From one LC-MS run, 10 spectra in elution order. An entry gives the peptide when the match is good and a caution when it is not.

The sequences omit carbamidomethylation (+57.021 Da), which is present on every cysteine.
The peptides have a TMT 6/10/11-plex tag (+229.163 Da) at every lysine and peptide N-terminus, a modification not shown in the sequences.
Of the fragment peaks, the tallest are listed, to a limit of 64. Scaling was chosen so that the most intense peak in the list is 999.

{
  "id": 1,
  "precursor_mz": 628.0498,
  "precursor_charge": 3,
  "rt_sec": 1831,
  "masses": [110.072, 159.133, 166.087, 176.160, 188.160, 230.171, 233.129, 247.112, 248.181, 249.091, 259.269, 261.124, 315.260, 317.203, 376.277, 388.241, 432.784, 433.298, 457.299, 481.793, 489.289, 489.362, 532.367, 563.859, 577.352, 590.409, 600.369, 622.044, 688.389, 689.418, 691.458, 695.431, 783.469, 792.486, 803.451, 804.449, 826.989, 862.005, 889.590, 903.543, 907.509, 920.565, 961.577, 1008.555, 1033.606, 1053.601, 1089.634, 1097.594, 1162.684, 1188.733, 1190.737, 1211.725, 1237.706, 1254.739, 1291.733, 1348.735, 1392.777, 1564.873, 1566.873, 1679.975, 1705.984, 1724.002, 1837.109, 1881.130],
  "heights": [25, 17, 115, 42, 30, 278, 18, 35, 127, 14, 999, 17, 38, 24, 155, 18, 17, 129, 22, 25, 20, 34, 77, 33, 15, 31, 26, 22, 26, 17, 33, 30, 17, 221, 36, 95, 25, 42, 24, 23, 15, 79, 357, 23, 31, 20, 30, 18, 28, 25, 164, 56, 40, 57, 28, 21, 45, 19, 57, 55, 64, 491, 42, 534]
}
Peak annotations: 376.277 y1; 489.362 y2; 590.409 y3; 691.458 y4; 920.565 y6; 317.203 b1; 388.241 b2; 489.289 b3; 961.577 b5; 1089.634 b6; 1291.733 b8; 1392.777 b9; 903.543 y6-NH3; 622.044 prec-NH3(3+); 1881.130 prec; 230.171 whole tag
Proposed peptide: SATKDQTTTIK at M+1, probability 99%

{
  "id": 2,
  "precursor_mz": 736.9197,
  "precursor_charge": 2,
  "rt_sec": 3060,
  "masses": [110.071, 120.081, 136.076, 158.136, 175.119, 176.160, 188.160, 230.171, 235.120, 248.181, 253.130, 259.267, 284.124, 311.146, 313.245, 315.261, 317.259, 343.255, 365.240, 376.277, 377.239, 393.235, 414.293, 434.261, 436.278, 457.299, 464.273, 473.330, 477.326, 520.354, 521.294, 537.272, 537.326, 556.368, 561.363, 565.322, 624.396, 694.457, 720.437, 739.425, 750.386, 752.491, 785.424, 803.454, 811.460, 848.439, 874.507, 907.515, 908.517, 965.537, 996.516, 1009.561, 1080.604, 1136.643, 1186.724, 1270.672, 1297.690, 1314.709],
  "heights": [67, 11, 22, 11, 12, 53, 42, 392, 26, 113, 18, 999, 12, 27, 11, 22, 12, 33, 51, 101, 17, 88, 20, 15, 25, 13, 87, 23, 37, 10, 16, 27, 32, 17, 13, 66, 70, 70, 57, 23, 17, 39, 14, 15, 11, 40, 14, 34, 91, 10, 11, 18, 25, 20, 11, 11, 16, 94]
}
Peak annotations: 376.277 y1; 477.326 y2; 624.396 y3; 739.425 y4; 907.515 y6; 393.235 b1; 464.273 b2; 565.322 b3; 848.439 b6; 365.240 a1; 436.278 a2; 537.326 a3; 284.124 int. PAD; 120.081 immonium F; 136.076 immonium Y; 230.171 whole tag; 908.517 y6 iso1
Proposed peptide: YATPADFTK at M+1, probability 99%

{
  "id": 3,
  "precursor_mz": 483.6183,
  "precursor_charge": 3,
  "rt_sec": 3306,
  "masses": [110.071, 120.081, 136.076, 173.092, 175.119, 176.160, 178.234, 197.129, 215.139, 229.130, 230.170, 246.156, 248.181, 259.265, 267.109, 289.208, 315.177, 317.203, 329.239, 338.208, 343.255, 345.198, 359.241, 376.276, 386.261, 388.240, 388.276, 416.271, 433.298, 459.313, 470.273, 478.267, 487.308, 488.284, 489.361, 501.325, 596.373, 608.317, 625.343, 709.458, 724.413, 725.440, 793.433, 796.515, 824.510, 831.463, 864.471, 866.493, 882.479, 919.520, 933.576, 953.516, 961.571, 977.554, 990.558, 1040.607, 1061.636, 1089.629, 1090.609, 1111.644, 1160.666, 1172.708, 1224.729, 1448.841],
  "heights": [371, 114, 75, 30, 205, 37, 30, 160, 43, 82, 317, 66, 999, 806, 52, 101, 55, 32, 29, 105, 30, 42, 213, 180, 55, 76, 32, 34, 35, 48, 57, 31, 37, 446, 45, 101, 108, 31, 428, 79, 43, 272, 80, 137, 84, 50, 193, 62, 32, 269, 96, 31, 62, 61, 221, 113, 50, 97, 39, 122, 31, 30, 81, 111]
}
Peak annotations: 175.119 y1; 246.156 y2; 359.241 y3; 488.284 y4; 625.343 y5; 724.413 y6; 793.433 y7; 864.471 y8; 977.554 y9; 725.440 b5; 824.510 b6; 961.571 b7; 1090.609 b8; 229.130 y2-NH3; 470.273 y4-H2O; 608.317 y5-NH3; 796.515 a6; 933.576 a7; 1448.841 prec; 110.071 immonium H; 230.170 whole tag
Proposed peptide: ELLAS[Dehydrated]VHEIAR, probability 85%

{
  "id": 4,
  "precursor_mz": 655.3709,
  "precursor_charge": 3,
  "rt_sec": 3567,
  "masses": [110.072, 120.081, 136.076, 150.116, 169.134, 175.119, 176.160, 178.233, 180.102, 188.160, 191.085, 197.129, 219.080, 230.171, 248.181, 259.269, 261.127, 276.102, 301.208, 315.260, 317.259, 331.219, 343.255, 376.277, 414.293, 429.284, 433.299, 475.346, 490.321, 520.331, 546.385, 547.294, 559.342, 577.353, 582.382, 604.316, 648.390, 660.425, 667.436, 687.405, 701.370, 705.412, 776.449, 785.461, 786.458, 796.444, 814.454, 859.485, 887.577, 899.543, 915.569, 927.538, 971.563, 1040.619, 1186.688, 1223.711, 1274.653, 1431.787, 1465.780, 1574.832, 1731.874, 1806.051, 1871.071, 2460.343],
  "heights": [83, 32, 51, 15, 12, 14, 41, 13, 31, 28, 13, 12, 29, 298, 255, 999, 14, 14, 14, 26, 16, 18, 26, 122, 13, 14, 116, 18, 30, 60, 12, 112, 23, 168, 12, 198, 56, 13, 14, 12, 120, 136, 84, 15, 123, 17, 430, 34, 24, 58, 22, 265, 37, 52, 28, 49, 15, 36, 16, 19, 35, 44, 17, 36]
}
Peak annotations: 376.277 y1; 433.299 y2; 520.331 y3; 577.353 y4; 648.390 y5; 705.412 y6; 776.449 y7; 331.219 b1; 547.294 b3; 604.316 b4; 701.370 b5; 814.454 b6; 927.538 b7; 1040.619 b8; 559.342 y4-H2O; 687.405 y6-H2O; 859.485 y8-CH4SO; 796.444 b6-H2O; 786.458 a6; 899.543 a7; 191.085 int. M[Oxidation]A-CO; 219.080 int. M[Oxidation]A; 261.127 int. LM[Oxidation]; 276.102 int. M[Oxidation]AG; 230.171 whole tag
Proposed peptide: TTDGPLLLM[Oxidation]AGAGSGK at M+1, probability 99%

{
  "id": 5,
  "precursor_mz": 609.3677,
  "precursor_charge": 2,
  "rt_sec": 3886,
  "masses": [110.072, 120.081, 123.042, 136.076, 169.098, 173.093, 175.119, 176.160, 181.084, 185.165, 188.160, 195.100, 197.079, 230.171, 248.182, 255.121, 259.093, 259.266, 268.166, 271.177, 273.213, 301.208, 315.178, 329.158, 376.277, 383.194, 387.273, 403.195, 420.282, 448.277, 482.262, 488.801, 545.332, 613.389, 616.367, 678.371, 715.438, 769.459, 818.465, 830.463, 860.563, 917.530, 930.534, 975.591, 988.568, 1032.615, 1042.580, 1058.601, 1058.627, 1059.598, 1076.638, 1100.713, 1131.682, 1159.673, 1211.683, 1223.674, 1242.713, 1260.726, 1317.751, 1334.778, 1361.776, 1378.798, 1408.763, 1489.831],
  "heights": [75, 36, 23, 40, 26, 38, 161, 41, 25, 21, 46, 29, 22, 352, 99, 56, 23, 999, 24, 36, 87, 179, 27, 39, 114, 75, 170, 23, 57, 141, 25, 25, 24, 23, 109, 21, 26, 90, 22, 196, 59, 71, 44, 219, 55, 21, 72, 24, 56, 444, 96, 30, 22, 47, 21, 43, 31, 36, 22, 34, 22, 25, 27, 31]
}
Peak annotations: 175.119 y1; 387.273 y3; 769.459 y7; 301.208 b1; 448.277 b2; 545.332 b3; 616.367 b4; 715.438 b5; 830.463 b6; 271.177 y2-NH3; 273.213 a1; 420.282 a2; 268.166 int. PAV; 383.194 int. PAVD; 482.262 int. PAVDV; 120.081 immonium F; 230.171 whole tag
Proposed peptide: AFPAVDVIR at M+1, probability 99%

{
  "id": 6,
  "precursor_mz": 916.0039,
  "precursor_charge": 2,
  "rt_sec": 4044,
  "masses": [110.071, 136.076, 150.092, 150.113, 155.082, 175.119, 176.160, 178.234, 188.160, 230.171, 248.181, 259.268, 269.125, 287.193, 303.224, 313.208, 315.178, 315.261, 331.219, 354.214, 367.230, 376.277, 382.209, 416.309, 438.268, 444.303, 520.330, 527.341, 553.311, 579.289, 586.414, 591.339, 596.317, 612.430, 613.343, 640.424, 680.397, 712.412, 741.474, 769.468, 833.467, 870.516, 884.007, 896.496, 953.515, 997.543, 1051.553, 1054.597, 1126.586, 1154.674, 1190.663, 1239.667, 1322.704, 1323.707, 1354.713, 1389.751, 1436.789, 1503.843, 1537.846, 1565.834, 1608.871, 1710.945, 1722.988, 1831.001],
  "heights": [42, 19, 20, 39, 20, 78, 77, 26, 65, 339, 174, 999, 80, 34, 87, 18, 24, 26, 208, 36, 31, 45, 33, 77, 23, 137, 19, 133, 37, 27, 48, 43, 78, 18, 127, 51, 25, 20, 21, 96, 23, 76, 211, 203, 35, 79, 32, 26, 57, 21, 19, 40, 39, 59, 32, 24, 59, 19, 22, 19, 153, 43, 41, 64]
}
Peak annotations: 175.119 y1; 613.343 y6; 712.412 y7; 896.496 y9; 997.543 y10; 1126.586 y11; 1239.667 y12; 331.219 b1; 444.303 b2; 591.339 b3; 833.467 b5; 596.317 y6-NH3; 1322.704 y13-CH4SO; 527.341 b3-CH4SO; 640.424 b4-CH4SO; 769.468 b5-CH4SO; 870.516 b6-CH4SO; 1054.597 b8-CH4SO; 303.224 a1; 416.309 a2; 269.125 int. PGN; 382.209 int. PGNL; 230.171 whole tag; 1323.707 y13-CH4SO iso1
Proposed peptide: TLM[Oxidation]IETPSVPGNLGR at M+1, probability 99%

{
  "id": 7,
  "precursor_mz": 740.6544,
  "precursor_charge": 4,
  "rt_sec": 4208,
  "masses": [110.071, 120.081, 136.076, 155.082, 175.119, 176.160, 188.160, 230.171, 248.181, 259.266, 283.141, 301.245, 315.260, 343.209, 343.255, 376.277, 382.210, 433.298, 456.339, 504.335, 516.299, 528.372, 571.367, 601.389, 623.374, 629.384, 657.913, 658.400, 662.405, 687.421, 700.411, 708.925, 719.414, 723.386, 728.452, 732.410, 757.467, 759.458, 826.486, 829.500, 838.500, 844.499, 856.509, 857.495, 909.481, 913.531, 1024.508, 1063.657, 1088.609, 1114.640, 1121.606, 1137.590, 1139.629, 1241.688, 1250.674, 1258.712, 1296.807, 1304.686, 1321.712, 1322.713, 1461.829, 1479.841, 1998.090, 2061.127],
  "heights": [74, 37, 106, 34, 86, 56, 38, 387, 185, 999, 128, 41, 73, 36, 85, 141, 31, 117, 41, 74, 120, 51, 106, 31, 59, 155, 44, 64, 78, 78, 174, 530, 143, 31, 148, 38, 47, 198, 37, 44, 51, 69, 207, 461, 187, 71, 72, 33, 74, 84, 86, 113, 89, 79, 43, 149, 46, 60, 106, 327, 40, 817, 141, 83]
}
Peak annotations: 376.277 y1; 433.298 y2; 504.335 y3; 662.405 y5; 759.458 y6; 856.509 y7; 913.531 y8; 516.299 b3; 629.384 b4; 728.452 b5; 857.495 b6; 1139.629 b9; 838.500 y7-H2O; 723.386 y14-H2O(2+); 601.389 a4; 829.500 a6; 283.141 int. PGQ; 382.210 int. PGQV; 136.076 immonium Y; 230.171 whole tag
Proposed peptide: TGQIVEPGQVIGSVGSSGYGPPGTAGK at M+1, probability 90%

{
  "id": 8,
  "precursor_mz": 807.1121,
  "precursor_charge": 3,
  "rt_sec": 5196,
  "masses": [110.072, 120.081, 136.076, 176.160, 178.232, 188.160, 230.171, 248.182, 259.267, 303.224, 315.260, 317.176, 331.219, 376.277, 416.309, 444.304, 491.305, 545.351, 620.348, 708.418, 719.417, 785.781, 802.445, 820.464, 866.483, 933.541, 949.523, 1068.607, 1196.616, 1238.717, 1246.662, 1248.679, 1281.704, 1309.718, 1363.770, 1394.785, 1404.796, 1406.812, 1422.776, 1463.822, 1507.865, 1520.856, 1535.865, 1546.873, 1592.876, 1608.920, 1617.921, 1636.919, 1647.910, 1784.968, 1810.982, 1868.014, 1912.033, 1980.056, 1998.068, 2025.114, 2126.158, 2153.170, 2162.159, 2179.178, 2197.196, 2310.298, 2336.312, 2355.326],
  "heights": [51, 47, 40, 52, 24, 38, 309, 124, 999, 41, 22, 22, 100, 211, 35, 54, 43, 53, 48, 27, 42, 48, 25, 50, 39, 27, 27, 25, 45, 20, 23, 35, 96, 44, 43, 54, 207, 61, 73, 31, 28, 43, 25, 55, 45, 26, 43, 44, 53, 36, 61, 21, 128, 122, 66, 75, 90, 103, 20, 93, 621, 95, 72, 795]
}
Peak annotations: none made
Proposed peptide: none found

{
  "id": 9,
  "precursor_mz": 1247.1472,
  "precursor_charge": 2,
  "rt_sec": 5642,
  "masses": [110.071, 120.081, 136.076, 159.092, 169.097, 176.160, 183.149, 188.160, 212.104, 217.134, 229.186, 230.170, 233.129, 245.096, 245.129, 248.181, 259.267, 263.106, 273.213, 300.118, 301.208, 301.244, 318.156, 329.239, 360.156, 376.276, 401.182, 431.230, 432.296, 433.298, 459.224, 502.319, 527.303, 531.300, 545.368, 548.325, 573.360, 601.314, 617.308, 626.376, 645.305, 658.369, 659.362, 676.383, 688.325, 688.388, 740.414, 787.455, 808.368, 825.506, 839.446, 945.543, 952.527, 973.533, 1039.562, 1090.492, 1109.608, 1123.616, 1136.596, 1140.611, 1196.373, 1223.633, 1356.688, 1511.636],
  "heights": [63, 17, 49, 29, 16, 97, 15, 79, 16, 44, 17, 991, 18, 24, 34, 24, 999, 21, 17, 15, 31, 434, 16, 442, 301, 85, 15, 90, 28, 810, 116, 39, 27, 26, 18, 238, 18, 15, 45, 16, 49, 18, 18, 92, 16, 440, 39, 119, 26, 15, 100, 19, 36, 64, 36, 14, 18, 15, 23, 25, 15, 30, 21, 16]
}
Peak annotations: 376.276 y1; 433.298 y2; 548.325 y3; 676.383 y4; 839.446 y5; 952.527 y6; 1039.562 y7; 1140.611 y8; 1356.688 y10; 329.239 b1; 573.360 b3; 688.388 b4; 787.455 b5; 973.533 b6; 1136.596 b7; 1223.633 b8; 531.300 y3-NH3; 658.369 y4-H2O; 659.362 y4-NH3; 301.244 a1; 545.368 a3; 945.543 a6; 217.134 int. PF-CO; 245.129 int. PF; 360.156 int. PFD; 401.182 int. DVW; 459.224 int. PFDV; 645.305 int. PFDVW; 808.368 int. PFDVWY; 120.081 immonium F; 136.076 immonium Y; 159.092 immonium W; 230.170 whole tag
Proposed peptide: VPFDVWYSETSLYQN[Deamidated]GK at M+1, probability 90%

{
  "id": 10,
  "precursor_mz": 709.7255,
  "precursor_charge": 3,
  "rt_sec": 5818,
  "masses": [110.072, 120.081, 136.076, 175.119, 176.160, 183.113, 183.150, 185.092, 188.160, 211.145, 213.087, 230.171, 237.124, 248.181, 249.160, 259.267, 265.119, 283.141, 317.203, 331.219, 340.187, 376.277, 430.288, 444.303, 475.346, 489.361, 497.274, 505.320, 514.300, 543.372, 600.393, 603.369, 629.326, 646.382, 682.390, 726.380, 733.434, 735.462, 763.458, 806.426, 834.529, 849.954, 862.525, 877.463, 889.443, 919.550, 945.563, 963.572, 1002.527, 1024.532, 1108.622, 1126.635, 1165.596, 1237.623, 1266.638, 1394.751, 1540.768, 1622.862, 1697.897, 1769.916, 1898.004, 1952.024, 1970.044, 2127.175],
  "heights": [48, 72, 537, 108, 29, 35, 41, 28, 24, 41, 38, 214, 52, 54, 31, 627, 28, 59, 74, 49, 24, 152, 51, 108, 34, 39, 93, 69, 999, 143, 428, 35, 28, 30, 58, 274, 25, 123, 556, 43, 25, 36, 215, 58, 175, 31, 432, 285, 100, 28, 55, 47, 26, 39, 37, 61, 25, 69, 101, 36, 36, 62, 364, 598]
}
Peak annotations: none made
Proposed peptide: no reliable match

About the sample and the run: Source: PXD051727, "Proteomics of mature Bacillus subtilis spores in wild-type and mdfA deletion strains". In terms of species, the sample is from Bacillus subtilis PY79. The protease used was trypsin. Recorded on Orbitrap Fusion.